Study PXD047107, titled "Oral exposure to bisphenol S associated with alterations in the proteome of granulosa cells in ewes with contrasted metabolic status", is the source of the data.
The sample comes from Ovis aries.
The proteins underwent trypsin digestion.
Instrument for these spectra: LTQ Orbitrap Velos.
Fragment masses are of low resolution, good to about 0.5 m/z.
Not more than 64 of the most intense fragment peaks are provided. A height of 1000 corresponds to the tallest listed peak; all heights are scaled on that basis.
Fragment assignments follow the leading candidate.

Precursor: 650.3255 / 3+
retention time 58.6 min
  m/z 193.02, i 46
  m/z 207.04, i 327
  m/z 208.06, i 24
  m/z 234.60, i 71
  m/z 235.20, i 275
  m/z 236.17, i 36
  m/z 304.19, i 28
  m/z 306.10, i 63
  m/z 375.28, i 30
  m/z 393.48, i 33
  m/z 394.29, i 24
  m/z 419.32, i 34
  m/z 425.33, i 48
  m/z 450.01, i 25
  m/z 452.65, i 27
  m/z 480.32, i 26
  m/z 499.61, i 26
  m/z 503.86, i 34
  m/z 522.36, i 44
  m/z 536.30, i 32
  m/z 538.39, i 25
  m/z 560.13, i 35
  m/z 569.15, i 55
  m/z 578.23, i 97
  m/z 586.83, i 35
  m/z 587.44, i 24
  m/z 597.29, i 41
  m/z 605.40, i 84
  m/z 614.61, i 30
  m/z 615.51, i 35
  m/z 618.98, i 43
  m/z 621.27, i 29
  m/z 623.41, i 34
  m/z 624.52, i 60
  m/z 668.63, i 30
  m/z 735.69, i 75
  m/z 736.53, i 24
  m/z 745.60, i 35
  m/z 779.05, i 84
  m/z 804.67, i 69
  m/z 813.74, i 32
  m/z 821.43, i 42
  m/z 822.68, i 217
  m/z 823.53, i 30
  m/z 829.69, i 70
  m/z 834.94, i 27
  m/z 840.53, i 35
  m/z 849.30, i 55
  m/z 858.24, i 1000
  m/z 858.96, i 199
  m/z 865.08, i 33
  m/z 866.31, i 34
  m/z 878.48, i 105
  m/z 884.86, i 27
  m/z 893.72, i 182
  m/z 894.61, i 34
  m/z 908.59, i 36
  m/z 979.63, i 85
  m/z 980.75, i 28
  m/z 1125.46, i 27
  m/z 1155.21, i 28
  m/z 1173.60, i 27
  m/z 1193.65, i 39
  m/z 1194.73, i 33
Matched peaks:
m/z 419.32: y3+
m/z 605.40: y4+
m/z 821.43: y6+
m/z 878.48: y7+
m/z 979.63: y8+
m/z 1193.65: y10+
m/z 779.05: y13++
m/z 822.68: y14++
m/z 858.24: y15++
m/z 893.72: y16++
m/z 235.20: b2+
m/z 306.10: b3+
m/z 480.32: b5+
m/z 536.30: b10++
m/z 587.44: y4-H2O+
m/z 375.28: b4-H2O+
m/z 207.04: a2+
m/z 980.75: y8+ isotope
m/z 1194.73: y10+ isotope
Match: YAASSYLTLTGSEWK[Carbamidomethyl]SK 60%; alternatively YAASSYLTLTGSEWKSK[Carbamidomethyl] 10%
Measured neutral mass: 1947.955 Da